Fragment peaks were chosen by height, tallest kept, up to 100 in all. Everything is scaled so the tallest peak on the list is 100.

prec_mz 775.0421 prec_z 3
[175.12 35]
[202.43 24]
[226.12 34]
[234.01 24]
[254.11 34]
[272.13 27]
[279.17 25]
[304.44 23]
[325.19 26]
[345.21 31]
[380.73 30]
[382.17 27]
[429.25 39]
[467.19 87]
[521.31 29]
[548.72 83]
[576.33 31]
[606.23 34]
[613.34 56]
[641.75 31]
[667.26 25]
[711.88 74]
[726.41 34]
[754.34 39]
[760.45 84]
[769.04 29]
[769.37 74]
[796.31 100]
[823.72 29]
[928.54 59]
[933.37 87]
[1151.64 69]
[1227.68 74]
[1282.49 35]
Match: RPLPGAPAPALADYHEC[+57.0215]TAC[+57.0215]R
Probability correct: 0.99
Not ruled out: nothing close
Explained intensity: 65% | Cleavages seen: 12 of 20 | Protein's organism: Homo sapiens | Observed mass: 2322.104 Da
Interpreted peaks:
  175.12 y1
  226.12 internal-PGA
  345.21 b7++
  380.73 b8++
  429.25 b9++
  467.19 y7++
  521.31 b5
  548.72 y8++
  606.23 y9++
  641.75 y10++
  667.26 y5
  760.45 b8
  769.04 prec-H2O+++
  769.37 prec-NH3+++
  796.31 y6
  928.54 b10
  933.37 y7
  1227.68 b13
  1282.49 y10

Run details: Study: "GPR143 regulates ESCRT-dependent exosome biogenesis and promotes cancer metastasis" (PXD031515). Organism(s): Homo sapiens. Instrument used: Q Exactive.